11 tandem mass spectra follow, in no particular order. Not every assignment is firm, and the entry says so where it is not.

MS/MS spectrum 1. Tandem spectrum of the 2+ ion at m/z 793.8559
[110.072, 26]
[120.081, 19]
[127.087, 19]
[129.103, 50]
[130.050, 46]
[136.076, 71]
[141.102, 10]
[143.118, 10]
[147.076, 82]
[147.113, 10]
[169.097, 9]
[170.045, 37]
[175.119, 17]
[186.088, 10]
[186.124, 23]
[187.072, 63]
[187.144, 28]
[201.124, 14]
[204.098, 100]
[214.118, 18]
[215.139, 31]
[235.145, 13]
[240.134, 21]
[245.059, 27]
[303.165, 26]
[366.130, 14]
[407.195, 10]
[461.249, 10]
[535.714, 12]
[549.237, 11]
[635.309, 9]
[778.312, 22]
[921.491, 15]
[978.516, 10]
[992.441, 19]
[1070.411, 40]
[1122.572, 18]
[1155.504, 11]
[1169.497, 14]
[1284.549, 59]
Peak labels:
147.076: y1 +Q
204.098: y2 +G
303.165: y3 +V
215.139: b2 +IT
635.309: b6
992.441: b9 +QND
1155.504: b10 +Y
1284.549: b11 +E
130.050: y1-NH3
186.088: y2-H2O
187.072: y2-NH3
187.144: a2
141.102: int. PA-CO
169.097: int. PA
549.237: int. PAHDQ
110.072: immonium H
136.076: immonium Y
Peptide matches:
- ITPAHDQNDYEVGQ (0.99)
Modified residues: none
Theoretical neutral mass: 1585.7009 Da
Precursor mass error: -2.3 ppm
Protein match: Valine--tRNA ligase (Vars1, Q9Z1Q9)
Location: 591-604
Neutral mass: 1585.697 Da

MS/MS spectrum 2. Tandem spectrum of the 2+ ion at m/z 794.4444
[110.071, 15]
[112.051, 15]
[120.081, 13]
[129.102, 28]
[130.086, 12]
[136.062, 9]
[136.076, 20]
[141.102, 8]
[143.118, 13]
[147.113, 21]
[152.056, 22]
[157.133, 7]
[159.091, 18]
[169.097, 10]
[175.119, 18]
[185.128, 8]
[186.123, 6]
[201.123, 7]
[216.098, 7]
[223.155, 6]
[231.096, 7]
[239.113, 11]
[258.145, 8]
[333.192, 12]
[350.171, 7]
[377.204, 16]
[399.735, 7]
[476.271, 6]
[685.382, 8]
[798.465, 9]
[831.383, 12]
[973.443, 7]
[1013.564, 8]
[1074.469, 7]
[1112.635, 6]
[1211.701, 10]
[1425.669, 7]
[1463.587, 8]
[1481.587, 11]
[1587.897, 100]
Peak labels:
147.113: y1 +K
377.204: y3 +TE
476.271: y4 +V
685.382: b5
798.465: b6 +I
399.735: b6²⁺
1013.564: b8 +SQ
1112.635: b9 +V
1211.701: b10 +V
129.102: y1-H2O
130.086: y1-NH3
258.145: y2-H2O
1587.897: parent
120.081: immonium F
Peptide matches:
- (+57.02)-RQPVFISQVVTEK (0.45)
Neutral mass: 1586.874 Da

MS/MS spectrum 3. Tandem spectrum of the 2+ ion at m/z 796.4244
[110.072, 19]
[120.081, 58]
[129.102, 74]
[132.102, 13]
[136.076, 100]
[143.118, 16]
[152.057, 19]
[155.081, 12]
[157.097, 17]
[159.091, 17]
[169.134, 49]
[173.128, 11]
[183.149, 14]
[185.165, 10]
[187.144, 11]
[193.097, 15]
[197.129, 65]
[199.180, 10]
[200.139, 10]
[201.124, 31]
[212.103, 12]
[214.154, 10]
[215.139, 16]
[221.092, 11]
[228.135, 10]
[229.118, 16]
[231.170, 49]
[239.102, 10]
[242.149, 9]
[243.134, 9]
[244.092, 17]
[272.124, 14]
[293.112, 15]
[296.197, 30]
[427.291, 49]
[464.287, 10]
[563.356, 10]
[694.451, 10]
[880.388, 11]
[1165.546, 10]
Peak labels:
132.102: y1 +L
231.170: y2 +V
427.291: y4 +PV
694.451: y7 +GPL
221.092: b2 +GY
1165.546: b11
880.388: b8-H2O
193.097: a2
296.197: int. PVV
136.076: immonium Y
Peptide matches:
- GYYEQTGVGPLPVVL (0.75)
Neutral mass: 1590.834 Da

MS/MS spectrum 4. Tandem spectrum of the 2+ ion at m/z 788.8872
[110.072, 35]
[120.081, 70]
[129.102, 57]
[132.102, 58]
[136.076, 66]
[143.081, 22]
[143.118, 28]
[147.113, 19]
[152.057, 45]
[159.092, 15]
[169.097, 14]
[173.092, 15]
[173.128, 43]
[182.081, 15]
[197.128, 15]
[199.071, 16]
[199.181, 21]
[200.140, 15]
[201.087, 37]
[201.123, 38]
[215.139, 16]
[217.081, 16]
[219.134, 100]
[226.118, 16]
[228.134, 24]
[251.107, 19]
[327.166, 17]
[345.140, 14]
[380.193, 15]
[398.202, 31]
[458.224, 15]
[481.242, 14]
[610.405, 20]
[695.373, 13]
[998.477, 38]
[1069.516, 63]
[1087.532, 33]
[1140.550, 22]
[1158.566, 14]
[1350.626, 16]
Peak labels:
132.102: y1 +L
219.134: y2 +S
327.166: b4
398.202: b5 +A
1087.532: b12
1158.566: b13 +A
201.123: y2-H2O
380.193: b5-H2O
481.242: b6-H2O
695.373: b8-H2O
998.477: b11-H2O
1069.516: b12-H2O
1140.550: b13-H2O
228.134: a3
143.081: int. AA
169.097: int. PA
173.092: int. AT
197.128: int. TL-H2O
199.071: int. DT-H2O
201.087: int. AE
215.139: int. TL
217.081: int. DT
226.118: int. GPA
Peptide matches:
- TGPAATTLSDTAAAESL (0.90)
Modified residues: none
Theoretical neutral mass: 1575.7628 Da
Precursor mass error: -1.9 ppm
Protein match: Protein disulfide-isomerase (P4hb, P09103)
Location: 135-151
Neutral mass: 1575.760 Da

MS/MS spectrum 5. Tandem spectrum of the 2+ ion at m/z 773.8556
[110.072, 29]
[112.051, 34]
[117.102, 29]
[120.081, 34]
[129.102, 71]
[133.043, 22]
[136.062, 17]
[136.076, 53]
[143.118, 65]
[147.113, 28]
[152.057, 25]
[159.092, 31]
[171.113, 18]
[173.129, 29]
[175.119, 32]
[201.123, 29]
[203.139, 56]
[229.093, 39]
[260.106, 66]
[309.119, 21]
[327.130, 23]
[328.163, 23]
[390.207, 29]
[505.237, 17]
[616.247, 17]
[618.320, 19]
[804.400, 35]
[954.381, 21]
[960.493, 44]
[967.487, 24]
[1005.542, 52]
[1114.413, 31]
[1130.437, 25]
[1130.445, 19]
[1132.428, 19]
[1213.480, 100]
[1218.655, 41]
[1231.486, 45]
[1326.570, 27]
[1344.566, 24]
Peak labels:
203.139: y2 +LA
260.106: b2 +VC(+57.02)
1130.445: b10
1231.486: b11 +T
616.247: b11²⁺
1344.566: b12 +L
1213.480: b11-H2O
1326.570: b12-H2O
110.072: immonium H
133.043: immonium C(cam)
Peptide matches:
- VC(+57.02)IDSEHSSDTLLA (0.80)
Neutral mass: 1545.697 Da

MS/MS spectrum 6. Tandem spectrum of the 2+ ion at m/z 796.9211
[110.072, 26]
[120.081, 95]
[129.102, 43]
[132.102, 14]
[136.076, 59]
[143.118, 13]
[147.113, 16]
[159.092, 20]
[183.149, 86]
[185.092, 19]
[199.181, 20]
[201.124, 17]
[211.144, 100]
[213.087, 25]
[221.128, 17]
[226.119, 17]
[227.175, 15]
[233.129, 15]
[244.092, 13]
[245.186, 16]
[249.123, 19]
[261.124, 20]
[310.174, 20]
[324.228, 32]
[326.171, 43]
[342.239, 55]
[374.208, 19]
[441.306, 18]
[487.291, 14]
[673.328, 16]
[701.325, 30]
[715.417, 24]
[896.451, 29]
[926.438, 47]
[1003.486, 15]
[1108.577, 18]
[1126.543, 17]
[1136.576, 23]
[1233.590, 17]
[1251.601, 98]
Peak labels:
132.102: y1 +L
245.186: y2 +L
342.239: y3 +P
249.123: b2 +FT
701.325: b6
926.438: b8 +PQ
1136.576: b10 +PI
1251.601: b11 +D
227.175: y2-H2O
324.228: y3-H2O
1233.590: b11-H2O
221.128: a2
673.328: a6
1108.577: a10
326.171: int. PID
110.072: immonium H
120.081: immonium F
Peptide matches:
- FTISDHPQPIDPLL (0.99)
Modified residues: none
Theoretical neutral mass: 1591.8246 Da
Precursor mass error: +1.9 ppm
Protein match: Cullin-associated NEDD8-dissociated protein 1 (Cand1, Q6ZQ38)
Location: 991-1004
Neutral mass: 1591.828 Da

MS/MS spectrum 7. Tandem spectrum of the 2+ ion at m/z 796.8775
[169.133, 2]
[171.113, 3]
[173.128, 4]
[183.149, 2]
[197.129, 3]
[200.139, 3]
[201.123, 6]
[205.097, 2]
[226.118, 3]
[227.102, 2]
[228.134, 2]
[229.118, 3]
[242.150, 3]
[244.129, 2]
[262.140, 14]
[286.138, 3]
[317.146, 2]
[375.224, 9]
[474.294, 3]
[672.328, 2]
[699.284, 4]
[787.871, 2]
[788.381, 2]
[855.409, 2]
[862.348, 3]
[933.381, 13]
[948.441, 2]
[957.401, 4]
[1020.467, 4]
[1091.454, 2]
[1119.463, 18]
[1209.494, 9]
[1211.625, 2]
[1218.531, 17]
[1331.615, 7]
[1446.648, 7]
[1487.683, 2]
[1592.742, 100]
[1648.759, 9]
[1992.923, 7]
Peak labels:
262.140: y2 +DK
375.224: y3 +L
474.294: y4 +V
1119.463: b8
1218.531: b9 +V
1331.615: b10 +L
1446.648: b11 +D
244.129: y2-H2O
787.871: parent-H2O²⁺
1592.742: parent
Peptide matches:
- (+57.02)-EKYDTDFYVLDK (0.20)
- E(+57.02)KYDTDFYVLDK (0.05)
Too few site-determining ions to place the modification firmly.
Neutral mass: 1591.740 Da

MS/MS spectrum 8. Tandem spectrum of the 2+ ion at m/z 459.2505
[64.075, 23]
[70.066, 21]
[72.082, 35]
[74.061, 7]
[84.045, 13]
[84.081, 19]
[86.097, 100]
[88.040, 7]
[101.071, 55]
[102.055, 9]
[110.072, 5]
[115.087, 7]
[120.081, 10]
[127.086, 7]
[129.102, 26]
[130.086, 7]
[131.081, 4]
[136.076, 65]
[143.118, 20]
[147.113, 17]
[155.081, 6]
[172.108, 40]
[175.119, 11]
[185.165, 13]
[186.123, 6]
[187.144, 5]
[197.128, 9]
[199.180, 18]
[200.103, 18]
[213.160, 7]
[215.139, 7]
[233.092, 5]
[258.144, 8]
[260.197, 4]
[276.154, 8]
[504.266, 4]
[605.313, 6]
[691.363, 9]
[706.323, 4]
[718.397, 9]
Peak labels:
147.113: y1 +K
276.154: y2 +E
504.266: y4 +ID
605.313: y5 +T
718.397: y6 +L
200.103: b2 +(+57.02)-AA
129.102: y1-H2O
130.086: y1-NH3
258.144: y2-H2O
101.071: a1
172.108: a2
187.144: int. LT-CO
197.128: int. LT-H2O
215.139: int. LT
74.061: immonium T
84.045: immonium E-H2O
84.081: immonium K-NH3
86.097: immonium L/I
88.040: immonium D
102.055: immonium E
Peptide matches:
- (+57.02)-AALTIDEK (0.70)
Neutral mass: 916.486 Da

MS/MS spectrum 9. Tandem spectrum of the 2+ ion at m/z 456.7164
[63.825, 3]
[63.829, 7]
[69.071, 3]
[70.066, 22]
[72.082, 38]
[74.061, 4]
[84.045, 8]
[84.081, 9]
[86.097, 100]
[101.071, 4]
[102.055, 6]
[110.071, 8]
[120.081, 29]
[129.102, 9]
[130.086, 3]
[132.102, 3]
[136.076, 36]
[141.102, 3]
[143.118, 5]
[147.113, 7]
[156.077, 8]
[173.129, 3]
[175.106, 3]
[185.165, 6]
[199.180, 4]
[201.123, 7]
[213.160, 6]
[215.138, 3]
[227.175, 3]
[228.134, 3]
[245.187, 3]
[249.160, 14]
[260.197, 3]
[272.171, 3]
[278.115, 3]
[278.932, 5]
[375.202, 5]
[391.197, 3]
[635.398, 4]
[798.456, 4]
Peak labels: none
Peptide matches: unidentified
Neutral mass: 911.418 Da

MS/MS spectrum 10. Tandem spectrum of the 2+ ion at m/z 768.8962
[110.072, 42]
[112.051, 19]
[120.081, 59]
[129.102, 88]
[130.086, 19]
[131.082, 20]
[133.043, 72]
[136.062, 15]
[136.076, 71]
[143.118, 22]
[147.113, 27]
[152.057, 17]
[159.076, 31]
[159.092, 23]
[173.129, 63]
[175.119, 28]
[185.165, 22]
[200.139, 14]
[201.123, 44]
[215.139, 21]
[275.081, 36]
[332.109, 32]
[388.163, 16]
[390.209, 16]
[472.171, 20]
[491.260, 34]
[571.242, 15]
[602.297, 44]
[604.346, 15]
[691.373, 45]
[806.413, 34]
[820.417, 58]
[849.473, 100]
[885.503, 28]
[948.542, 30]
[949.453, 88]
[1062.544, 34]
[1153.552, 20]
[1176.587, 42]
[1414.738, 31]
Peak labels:
147.113: y1 +K
849.473: y7
948.542: y8 +V
159.076: b2 +SA
129.102: y1-H2O
130.086: y1-NH3
472.171: b5-H2O
571.242: b6-H2O
131.082: a2
332.109: int. SED
136.076: immonium Y
Peptide matches:
- SASEDVVPEYVTLK (0.80)
Neutral mass: 1535.778 Da

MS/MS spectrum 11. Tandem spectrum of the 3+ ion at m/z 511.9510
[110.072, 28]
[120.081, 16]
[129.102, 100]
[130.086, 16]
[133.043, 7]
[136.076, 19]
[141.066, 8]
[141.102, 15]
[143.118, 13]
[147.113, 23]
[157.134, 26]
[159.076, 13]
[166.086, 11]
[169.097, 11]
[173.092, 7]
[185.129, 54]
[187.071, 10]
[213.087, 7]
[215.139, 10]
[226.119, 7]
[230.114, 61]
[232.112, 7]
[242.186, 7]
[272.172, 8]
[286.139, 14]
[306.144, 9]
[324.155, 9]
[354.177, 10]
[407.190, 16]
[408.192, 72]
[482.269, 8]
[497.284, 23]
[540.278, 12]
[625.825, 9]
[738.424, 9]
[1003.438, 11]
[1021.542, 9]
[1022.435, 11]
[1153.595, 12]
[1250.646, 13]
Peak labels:
230.114: y2 +PN
1153.595: y11
1250.646: y12 +P
625.825: y12²⁺
185.129: b2 +LA
213.087: y2-NH3
157.134: a2
226.119: int. PAG
354.177: int. PAGQ
482.269: int. PAGQK
540.278: int. PENAK
Peptide matches:
- LAVPAGQKPENAKPN (0.85)
Modified residues: none
Theoretical neutral mass: 1532.8311 Da
Precursor mass error: +0.1 ppm
Protein match: Solute carrier family 38 member 10 (Slc38a10, Q5I012)
Location: 995-1009
Neutral mass: 1532.831 Da

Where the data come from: Species sampled: Mus musculus. Peptides were produced with trypsin as the protease. Which instrument? timsTOF. Fragment peaks have been charge-reduced to 1+ wherever their charge could be determined.